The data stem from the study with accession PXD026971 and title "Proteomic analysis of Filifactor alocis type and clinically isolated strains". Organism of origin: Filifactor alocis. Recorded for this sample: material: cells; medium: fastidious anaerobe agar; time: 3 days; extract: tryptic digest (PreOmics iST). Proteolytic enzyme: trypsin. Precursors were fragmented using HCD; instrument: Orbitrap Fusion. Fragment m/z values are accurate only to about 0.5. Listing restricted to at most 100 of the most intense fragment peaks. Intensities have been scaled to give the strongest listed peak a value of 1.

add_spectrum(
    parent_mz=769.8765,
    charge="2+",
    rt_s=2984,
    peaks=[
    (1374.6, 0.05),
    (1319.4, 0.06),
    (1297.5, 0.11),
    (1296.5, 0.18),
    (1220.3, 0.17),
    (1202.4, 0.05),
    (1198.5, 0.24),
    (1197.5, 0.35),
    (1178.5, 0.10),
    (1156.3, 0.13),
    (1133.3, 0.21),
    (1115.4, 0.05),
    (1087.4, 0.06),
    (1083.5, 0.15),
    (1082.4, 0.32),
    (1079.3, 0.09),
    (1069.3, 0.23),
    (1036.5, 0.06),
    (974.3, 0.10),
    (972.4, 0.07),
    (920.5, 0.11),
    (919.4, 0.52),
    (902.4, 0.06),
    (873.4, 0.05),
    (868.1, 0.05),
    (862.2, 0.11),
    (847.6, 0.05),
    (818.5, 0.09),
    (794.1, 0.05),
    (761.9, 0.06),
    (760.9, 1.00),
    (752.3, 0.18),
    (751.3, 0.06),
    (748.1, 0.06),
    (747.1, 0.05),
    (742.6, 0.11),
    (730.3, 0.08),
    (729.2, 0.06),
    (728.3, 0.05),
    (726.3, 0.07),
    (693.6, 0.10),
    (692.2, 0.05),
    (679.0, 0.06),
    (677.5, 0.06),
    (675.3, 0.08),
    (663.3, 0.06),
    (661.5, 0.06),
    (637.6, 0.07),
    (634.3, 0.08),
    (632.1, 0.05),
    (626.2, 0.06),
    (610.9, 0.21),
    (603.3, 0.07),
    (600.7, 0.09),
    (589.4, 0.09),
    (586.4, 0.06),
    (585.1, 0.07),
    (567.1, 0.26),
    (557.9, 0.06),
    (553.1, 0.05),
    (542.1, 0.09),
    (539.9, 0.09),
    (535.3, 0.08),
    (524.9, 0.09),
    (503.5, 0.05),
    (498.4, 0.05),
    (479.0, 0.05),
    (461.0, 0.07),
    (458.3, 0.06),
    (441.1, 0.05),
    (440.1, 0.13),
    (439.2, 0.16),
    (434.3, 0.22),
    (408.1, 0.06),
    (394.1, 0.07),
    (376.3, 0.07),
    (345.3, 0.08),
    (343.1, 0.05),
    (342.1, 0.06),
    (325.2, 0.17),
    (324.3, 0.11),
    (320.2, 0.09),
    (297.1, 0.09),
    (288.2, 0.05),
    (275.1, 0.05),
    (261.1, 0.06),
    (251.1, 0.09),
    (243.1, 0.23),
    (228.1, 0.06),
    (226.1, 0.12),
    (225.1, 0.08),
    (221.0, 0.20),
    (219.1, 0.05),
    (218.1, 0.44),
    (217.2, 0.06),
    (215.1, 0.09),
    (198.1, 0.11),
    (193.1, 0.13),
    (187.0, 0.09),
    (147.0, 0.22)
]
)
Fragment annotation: y1 (147.0); a2 (215.1); b2-H2O (225.1); b2-NH3 (226.1); b2 or y2-NH3 (243.1); b3 (342.1); b4-H2O (439.2); b5-NH3 (603.3); y6 (634.3); y7-H2O (730.3); prec-H2O++ (760.9); y9-NH3 (902.4); y9 (919.4); y9 isotope (920.5); b9-H2O (974.3); y10 (1082.4); y10 isotope (1083.5); b10-H2O (1087.4); y11 (1197.5); y11 isotope (1198.5); y12 (1296.5); y12 isotope (1297.5); b13-H2O (1374.6)
Matches:
1. QNVDYGNNSISSLK [0.99]
PTMs: none | Molecular formula: C64H103N19O25 | Calculated monoisotopic mass: 1537.7372 Da | Mass error: +0.8 ppm | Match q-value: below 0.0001